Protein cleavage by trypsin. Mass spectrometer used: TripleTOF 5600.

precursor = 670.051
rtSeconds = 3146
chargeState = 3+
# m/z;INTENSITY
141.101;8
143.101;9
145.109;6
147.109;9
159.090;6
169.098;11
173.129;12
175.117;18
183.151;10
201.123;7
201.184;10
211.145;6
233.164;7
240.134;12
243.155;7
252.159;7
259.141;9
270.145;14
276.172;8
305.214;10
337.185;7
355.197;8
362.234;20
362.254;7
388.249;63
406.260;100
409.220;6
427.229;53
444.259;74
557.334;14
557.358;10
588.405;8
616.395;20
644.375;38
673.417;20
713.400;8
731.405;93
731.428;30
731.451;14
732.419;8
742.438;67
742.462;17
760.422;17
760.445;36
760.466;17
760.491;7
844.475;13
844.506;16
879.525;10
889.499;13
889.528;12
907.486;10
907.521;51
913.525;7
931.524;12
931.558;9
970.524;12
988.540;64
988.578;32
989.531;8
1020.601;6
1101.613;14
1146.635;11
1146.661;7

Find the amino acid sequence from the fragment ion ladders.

The precursor appears at m/z 670.051 with charge 3+; its neutral mass is 2007.131 Da.

From the C-terminus, the y series, with water plus one proton (19.018) as its origin:
y1 175.117: +156.099 = R
y2 276.172: +101.055 = T
y4 444.259: +168.087 = a gap (could be A + P, in either order)
y5 557.334: +113.075 = L/I
y6 644.375: +87.041 = S
y7 731.405: +87.030 = S
y8 844.475: +113.070 = L/I
y9 931.524: +87.049 = S
y10 988.540: +57.016 = G
y11 1101.613: +113.073 = L/I
Intact peptide (MH+) less the final y ion: 906.53 = a gap (residues unknown)

Here is the b series, read from the N-terminus and starting from a proton (1.007):
b1 406.260: +405.253 = T with the terminal +304.21
b3 616.395: +210.135 = a gap (could be L/I + P, in either order)
b4 673.417: +57.022 = G
b5 760.445: +87.028 = S
b6 907.521: +147.076 = F
b7 1020.601: +113.080 = L/I

So far the sequence reads (+304.21)-T{210.135}GSFLGSLSSL{168.087}TR, with masses in place of the unread parts. Read L as L or I.

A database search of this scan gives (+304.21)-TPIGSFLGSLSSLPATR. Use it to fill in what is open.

PI weighs 210.137, for the gap of 210.135.
PA weighs 168.090, for the gap of 168.087.
Whole peptide: calculated 2007.131 Da, measured 2007.131.

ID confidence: high
Interpreted peaks:
internal-PA-CO	141.101
internal-PA	169.098
internal-SL-CO	173.129
y1	175.117
internal-PI-CO	183.151
internal-SL	201.123
internal-PI	211.145
y2-NH3	259.141
internal-PAT	270.145
y2	276.172
tag ion	305.214
internal-PIGS	355.197
b1	406.260
y4-NH3	427.229
y4	444.259
y5	557.334
a3	588.405
b3	616.395
y6	644.375
b4	673.417
y7-H2O	713.400
y7	731.405
b5-H2O	742.438
b5	760.445
y8	844.475
a6	879.525
b6-H2O	889.499
b6	907.521
y9-H2O	913.525
y9	931.524
y10-H2O	970.524
y10	988.540
b7	1020.601
y11	1101.613
b9-H2O	1146.635